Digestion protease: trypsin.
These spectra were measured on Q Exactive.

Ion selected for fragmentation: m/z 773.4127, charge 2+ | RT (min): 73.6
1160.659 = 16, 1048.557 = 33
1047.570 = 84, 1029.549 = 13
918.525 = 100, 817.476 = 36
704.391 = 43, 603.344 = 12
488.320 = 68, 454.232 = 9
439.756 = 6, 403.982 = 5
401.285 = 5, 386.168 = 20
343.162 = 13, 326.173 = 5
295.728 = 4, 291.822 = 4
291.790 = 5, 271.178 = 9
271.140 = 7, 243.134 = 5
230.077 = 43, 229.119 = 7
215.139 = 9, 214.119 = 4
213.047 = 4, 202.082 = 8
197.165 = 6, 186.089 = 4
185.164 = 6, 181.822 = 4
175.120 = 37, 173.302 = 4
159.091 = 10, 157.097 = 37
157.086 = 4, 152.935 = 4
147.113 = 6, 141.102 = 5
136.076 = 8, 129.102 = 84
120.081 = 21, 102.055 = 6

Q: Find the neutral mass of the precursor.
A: Mass (neutral) 1544.811 Da, computed as (m/z − 1.00728) × 2.

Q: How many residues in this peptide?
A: The peptide has 14 residues.

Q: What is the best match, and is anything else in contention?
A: GVNDLETLTN[Deamidated]SLLR
Certainty: high, 99%

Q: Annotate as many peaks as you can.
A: 175.12 y1; 401.29 y3; 488.32 y4; 603.34 y5; 704.39 y6; 817.48 y7; 918.53 y8; 1047.57 y9; 1160.66 y10; 157.10 b2; 271.14 b3; 386.17 b4; 271.18 y2-NH3; 1029.55 y9-H2O; 129.10 a2; 202.08 int. ND-CO; 214.12 int. VN; 215.14 int. TL; 229.12 int. DL; 230.08 int. ND; 243.13 int. LE; 343.16 int. NDL; 102.06 imm(E)

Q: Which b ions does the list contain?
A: b2, b3 and b4.

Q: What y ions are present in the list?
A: y1, y3, y4, y5, y6, y7, y8, y9 and y10.